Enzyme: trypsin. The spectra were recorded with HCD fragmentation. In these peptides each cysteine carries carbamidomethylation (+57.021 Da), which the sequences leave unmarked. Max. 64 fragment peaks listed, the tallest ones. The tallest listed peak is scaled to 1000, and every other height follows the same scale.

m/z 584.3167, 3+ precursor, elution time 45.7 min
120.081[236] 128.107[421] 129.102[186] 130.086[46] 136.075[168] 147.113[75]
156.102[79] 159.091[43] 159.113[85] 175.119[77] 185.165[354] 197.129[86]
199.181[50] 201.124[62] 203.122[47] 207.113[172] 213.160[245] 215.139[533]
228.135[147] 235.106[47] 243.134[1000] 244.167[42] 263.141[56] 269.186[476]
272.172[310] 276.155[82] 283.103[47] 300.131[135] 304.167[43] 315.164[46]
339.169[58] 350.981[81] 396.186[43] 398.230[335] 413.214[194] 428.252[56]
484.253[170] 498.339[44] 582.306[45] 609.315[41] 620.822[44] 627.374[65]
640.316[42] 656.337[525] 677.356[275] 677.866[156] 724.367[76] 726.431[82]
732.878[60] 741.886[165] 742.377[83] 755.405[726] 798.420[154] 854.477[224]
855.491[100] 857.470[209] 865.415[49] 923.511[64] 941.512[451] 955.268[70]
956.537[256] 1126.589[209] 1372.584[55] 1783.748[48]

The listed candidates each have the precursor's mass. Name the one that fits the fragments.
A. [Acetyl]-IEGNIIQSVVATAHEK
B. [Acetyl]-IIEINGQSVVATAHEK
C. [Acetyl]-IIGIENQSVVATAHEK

Best fit: B
The counts of b and y ions that match are 11 for A, 17 for B and 13 for C.

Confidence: 0.99
Ions assigned:
243.134 → internal-IE
755.405 → y_7
215.139 → internal-IE-CO
656.337 → y_6
269.186 → b_2
941.512 → y_9
128.107 → a_1
398.230 → b_3
677.356 → y_13(2+)
854.477 → y_8
1126.589 → y_11
413.214 → y_3
129.102 → y_1-H2O
207.113 → y_3(2+)
484.253 → y_4
741.886 → y_14(2+)
798.420 → y_15(2+)
228.135 → internal-IN
300.131 → internal-NGQ
276.155 → y_2
156.102 → b_1
147.113 → y_1
732.878 → y_14-H2O(2+)
130.086 → y_1-NH3
620.822 → y_12(2+)
396.186 → y_3-NH3